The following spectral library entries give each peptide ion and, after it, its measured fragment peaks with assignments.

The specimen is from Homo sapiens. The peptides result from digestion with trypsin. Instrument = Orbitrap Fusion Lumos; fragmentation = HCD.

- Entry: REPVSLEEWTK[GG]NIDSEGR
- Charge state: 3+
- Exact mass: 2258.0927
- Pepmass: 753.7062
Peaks
1) picco 159.091 int. 28.6 = imm. W
2) picco 175.118 int. 15.1 = y1
3) picco 178.211 int. 100.0
4) picco 178.230 int. 19.0
5) picco 232.140 int. 12.0 = y2
6) picco 258.341 int. 11.0
7) picco 448.216 int. 24.6 = y4
8) picco 516.751 int. 14.7 = y8++
9) picco 523.810 int. 14.8
10) picco 554.514 int. 10.9
11) picco 563.244 int. 22.3 = y5
12) picco 568.294 int. 12.0
13) picco 606.971 int. 15.2
14) picco 620.315 int. 18.6
15) picco 676.334 int. 22.6 = y6
16) picco 682.394 int. 19.0 = b6
17) picco 716.030 int. 18.1
18) picco 723.374 int. 15.9
19) picco 744.877 int. 34.8
20) picco 748.372 int. 15.4
21) picco 790.364 int. 57.2 = y7
22) picco 791.388 int. 18.7
23) picco 862.439 int. 20.7
24) picco 940.477 int. 65.5 = b8
25) picco 1015.541 int. 31.2
26) picco 1016.023 int. 26.0
27) picco 1032.517 int. 30.6 = y8
28) picco 1046.602 int. 17.7
29) picco 1127.573 int. 21.9
30) picco 1133.551 int. 21.4 = y9
31) picco 1227.606 int. 22.8 = b10
Certainty: 99%